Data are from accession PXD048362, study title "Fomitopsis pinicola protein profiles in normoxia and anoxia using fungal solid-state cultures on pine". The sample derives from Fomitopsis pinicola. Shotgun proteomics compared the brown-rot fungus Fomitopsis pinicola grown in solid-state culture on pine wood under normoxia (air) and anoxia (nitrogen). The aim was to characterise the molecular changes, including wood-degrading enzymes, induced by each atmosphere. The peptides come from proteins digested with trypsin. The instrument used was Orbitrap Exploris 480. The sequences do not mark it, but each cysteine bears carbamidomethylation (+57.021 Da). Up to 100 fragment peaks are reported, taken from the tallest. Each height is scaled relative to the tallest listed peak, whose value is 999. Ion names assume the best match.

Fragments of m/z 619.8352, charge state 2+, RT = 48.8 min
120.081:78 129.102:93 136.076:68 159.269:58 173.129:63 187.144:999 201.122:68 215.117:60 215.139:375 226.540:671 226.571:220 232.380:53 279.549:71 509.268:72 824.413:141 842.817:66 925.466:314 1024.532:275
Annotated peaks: 509.268 -> y4, 824.413 -> y7 +SVE, 925.466 -> y8 +T, 1024.532 -> y9 +V, 215.139 -> b2 +TI, 129.102 -> y1-H2O, 187.144 -> a2, 173.129 -> int(VT-CO), 201.122 -> int(VT), 120.081 -> immonium F
Hits:
1) TIVTSVETFNK [fairly confident, 90%]
Modifications: none
Molecular formula: C55H91N13O19
Calculated mass: 1237.6554 Da
Precursor mass error: +0.3 ppm
Cleavages seen: 4 of 10
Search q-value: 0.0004
Measured neutral mass: 1237.656 Da
Residues the ladder does not order: T1-I2, S5-E7, T8-K11